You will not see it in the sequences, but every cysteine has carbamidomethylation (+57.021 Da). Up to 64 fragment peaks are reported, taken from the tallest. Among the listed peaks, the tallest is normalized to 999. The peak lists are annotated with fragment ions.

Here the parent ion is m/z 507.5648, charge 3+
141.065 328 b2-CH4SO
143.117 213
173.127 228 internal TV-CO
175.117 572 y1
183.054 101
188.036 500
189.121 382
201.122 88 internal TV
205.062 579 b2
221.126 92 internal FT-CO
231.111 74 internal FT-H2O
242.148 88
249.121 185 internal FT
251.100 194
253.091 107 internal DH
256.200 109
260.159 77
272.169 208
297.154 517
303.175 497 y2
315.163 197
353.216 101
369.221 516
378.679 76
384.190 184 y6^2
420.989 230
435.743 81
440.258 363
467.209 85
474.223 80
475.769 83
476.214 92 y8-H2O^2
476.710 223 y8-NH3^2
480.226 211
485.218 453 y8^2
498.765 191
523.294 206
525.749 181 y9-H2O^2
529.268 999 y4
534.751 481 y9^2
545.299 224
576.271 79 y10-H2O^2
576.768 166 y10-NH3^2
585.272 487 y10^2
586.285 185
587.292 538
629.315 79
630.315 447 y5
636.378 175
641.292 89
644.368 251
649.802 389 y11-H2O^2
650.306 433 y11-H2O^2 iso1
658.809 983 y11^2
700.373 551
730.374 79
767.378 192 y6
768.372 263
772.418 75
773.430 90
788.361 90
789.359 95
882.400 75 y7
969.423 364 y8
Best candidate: GM(+15.99)FTVSDHTPEQR
Confidence in the match: 99%
Formula: C63H97N19O23S
Matched intensity: 54%
Bonds covered: 10 of 12

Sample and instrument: The sample was taken from Homo sapiens. Peptides were produced with trypsin as the protease. Fragmentation used: HCD.